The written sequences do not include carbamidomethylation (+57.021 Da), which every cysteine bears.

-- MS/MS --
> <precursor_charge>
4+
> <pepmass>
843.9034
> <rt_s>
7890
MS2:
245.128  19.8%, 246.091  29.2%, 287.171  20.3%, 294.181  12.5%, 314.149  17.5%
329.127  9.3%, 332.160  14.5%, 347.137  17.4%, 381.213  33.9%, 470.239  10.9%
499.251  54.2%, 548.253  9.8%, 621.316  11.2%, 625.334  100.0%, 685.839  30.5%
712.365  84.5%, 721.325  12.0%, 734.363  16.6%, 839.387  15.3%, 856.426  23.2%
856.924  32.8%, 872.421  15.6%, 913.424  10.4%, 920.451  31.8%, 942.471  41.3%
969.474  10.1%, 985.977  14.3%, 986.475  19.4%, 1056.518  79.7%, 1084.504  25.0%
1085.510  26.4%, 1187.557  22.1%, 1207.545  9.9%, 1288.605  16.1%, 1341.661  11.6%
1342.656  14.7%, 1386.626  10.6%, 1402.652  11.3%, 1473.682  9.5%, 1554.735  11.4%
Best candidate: TGKPDPNEVFREPPFQMNTMNVMSPFSFK (secure, 99%)
Elemental formula: C151H226N38O44S3; Monoisotopic mass: 3371.5777 Da; Error: +2.0 ppm; Share of listed intensity explained: 85%; Bond coverage: 17 of 28; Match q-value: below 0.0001; Protein: 3-hydroxyanthranilate 3,4-dioxygenase (HAAO, A0A8C4GEC1); Species: Dicentrarchus labrax
Annotation: 245.13 internal PF, 246.09 internal MN, 287.17 b3, 294.18 y2, 314.15 internal SPF-18, 329.13 internal MNT-18, 332.16 internal SPF, 347.14 internal MNT, 381.21 y3, 470.24 internal PPFQ, 499.25 b5, 621.32 b11^2+, 625.33 y5, 685.84 b12^2+, 712.37 y6, 734.36 b13^2+, 839.39 b8, 856.43 b15^2+, 856.92 b15^2+ isotope, 920.45 b16^2+, 942.47 y8, 985.98 b17^2+, 986.48 b17^2+ isotope, 1056.52 y9, 1084.50 b19-18^2+, 1187.56 y10, 1207.55 b21-17^2+, 1288.61 y11, 1402.65 y12

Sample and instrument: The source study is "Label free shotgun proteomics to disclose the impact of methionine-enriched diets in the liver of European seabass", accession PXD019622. Species: Dicentrarchus labrax. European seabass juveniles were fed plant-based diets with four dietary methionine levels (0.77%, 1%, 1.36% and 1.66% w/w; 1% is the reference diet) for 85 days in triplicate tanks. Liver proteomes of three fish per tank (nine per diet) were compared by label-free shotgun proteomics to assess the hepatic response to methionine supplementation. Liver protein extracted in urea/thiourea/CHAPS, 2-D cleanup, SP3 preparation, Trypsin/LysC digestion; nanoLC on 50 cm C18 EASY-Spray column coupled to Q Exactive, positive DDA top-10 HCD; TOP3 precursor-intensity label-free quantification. The sample: material: liver; time: 85 days of feeding. The protein sample was treated with trypsin for digestion. MS used: Q Exactive.